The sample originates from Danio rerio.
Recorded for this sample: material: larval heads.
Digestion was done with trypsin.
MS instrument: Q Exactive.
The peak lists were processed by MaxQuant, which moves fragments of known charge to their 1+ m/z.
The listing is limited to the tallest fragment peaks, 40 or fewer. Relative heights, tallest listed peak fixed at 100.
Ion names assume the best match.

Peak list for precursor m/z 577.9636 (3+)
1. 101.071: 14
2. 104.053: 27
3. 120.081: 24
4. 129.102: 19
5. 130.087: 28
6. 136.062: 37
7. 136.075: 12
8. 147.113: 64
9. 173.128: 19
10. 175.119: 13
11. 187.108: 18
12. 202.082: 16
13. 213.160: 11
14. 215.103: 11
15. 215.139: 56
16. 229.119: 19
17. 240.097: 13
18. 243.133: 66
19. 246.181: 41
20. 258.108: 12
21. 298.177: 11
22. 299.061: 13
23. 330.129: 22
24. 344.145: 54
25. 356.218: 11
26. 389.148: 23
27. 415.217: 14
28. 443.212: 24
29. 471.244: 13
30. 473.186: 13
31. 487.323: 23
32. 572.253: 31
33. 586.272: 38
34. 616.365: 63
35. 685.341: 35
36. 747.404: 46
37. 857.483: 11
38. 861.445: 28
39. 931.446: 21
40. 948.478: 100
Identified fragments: 147.113 y1; 246.181 y2; 487.323 y4; 616.365 y5; 747.404 y6; 861.445 y7; 948.478 y8; 243.133 b2; 356.218 b3; 471.244 b4; 586.272 b5; 685.341 b6; 129.102 y1-H2O; 130.087 y1-NH3; 931.446 y8-NH3; 215.139 a2; 187.108 int(VS); 202.082 int(SN); 213.160 int(IV); 215.103 int(DV); 229.119 int(LD); 240.097 int(EQ-H2O); 258.108 int(EQ); 330.129 int(DDV); 344.145 int(LDD); 389.148 int(MEQ); 443.212 int(LDDV); 473.186 int(ELDD); 101.071 imm. Q; 104.053 imm. M
Candidates, best first:
#1 LELDDVVSNMEQIVK (99%)
Modified residues: none; Elemental formula: C74H126N18O27S; Calculated mass: 1730.8761 Da; Backbone bonds with an ion: 12 of 14; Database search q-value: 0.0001; Residues whose order the peaks leave open: L1-E2, Q12-I13